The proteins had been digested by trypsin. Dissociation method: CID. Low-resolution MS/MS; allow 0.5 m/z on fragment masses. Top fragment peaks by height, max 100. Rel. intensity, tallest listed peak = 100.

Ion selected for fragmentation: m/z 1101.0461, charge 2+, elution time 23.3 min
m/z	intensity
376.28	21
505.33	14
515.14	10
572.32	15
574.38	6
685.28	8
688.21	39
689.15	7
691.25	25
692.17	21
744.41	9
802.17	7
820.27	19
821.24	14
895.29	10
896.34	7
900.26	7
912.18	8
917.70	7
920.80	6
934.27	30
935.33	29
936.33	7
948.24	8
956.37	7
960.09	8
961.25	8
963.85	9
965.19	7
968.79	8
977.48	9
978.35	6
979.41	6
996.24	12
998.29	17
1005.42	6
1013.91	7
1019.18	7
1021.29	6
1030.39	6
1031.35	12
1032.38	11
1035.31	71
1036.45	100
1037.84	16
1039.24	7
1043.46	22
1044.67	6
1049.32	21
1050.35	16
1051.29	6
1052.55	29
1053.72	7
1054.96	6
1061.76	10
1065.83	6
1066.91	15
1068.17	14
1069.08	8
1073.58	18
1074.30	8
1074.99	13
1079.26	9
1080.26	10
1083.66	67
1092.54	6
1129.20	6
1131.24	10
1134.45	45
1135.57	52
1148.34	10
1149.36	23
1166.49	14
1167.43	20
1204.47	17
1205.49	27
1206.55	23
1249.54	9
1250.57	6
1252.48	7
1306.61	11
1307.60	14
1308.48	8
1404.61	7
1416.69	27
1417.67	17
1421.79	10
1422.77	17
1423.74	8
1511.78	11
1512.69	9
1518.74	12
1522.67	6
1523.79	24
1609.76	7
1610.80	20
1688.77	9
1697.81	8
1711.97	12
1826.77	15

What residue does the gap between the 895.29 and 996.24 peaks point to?
Gap 100.95: threonine (T), residue mass 101.05.

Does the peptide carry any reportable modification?
The answer is yes: a TMT 6/10/11-plex tag on K17.

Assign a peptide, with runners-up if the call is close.
TFLETSTDTAVTNEWEK(tmt) (confidence 99%)

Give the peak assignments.
y1 (376.28) | y2 (505.33) | y3 (691.25) | y4 (820.27) | b8 (895.29) | b8 13C (896.34) | y5 (934.27) | b9 (996.24) | y6 (1035.31) | b10-H2O (1049.32) | b10-H2O 13C (1050.35) | y7 (1134.45) | b11-H2O (1148.34) | b11 (1166.49) | y8 (1205.49) | y8 13C (1206.55) | b12-H2O (1249.54) | b12-H2O 13C (1250.57) | y9 (1306.61) | y10-NH3 (1404.61) | y11 (1522.67) | y12 (1609.76)

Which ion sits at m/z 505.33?
The peak at m/z 505.33 is the ion y2, which here means the last 2 residues (EK), charge 1+.

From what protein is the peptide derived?
Band 4.1-like protein 3 (EPB41L3, Q9Y2J2), residues 741 to 757.

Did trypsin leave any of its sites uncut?
Zero missed sites.